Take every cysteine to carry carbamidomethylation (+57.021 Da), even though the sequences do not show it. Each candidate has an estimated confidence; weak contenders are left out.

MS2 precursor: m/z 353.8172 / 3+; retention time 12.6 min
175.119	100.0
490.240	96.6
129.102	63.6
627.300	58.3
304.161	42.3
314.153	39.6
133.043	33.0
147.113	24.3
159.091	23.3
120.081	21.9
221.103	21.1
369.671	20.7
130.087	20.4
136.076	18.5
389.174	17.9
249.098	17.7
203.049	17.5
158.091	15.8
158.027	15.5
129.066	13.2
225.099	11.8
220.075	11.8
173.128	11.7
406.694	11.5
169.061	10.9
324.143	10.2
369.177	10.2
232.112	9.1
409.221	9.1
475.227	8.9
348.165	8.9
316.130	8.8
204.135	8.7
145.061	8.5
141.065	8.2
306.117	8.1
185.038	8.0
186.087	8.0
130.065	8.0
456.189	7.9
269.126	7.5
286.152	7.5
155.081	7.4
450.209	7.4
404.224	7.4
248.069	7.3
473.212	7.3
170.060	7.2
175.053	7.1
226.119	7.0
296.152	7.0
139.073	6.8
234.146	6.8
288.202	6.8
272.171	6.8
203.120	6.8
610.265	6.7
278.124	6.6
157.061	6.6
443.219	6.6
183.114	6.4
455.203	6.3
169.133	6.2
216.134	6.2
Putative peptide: CSGQHWER - almost certain
Error: -5.1 ppm | Share of listed intensity explained: 52% | Bonds covered: 6 of 7 | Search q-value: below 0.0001 | Protein match: Stromal cell-derived factor 2-like protein 1 (Sdf2l1, Q9ESP1) | Measured neutral mass: 1058.430 Da | Residues whose order the peaks leave open: G3-Q4
Annotation:
175.119	100.0 = y_1
490.240	96.6 = y_3
129.102	63.6 = n/a
627.300	58.3 = y_4
304.161	42.3 = y_2
314.153	39.6 = y_4(2+)
133.043	33.0 = a_1
147.113	24.3 = n/a
159.091	23.3 = Imm-W
120.081	21.9 = n/a
221.103	21.1 = n/a
369.671	20.7 = y_5-NH3(2+)
130.087	20.4 = n/a
136.076	18.5 = n/a
389.174	17.9 = n/a
249.098	17.7 = n/a
203.049	17.5 = n/a
158.091	15.8 = y_1-NH3
158.027	15.5 = n/a
129.066	13.2 = n/a
225.099	11.8 = n/a
220.075	11.8 = a_2
173.128	11.7 = n/a
406.694	11.5 = y_6(2+)
169.061	10.9 = n/a
324.143	10.2 = int(HW)
369.177	10.2 = y_5-H2O(2+)
232.112	9.1 = n/a
409.221	9.1 = n/a
475.227	8.9 = n/a
348.165	8.9 = n/a
316.130	8.8 = int(WE)
204.135	8.7 = n/a
145.061	8.5 = int(SG)
141.065	8.2 = n/a
306.117	8.1 = n/a
185.038	8.0 = n/a
186.087	8.0 = int(GQ)
130.065	8.0 = n/a
456.189	7.9 = n/a
269.126	7.5 = n/a
286.152	7.5 = y_2-H2O
155.081	7.4 = n/a
450.209	7.4 = y_7(2+)
404.224	7.4 = n/a
248.069	7.3 = b_2
473.212	7.3 = y_3-NH3
170.060	7.2 = n/a
175.053	7.1 = n/a
226.119	7.0 = n/a
296.152	7.0 = int(HW-CO)
139.073	6.8 = n/a
234.146	6.8 = n/a
288.202	6.8 = n/a
272.171	6.8 = n/a
203.120	6.8 = n/a
610.265	6.7 = n/a
278.124	6.6 = n/a
157.061	6.6 = n/a
443.219	6.6 = n/a
183.114	6.4 = n/a
455.203	6.3 = n/a
169.133	6.2 = n/a
216.134	6.2 = n/a

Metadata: Organism(s): Mus musculus. The sample: material: prostate; treatment: untreated; time: 8 weeks. The digest was prepared with trypsin. Peptides were fragmented with HCD and the spectra were recorded on Q Exactive.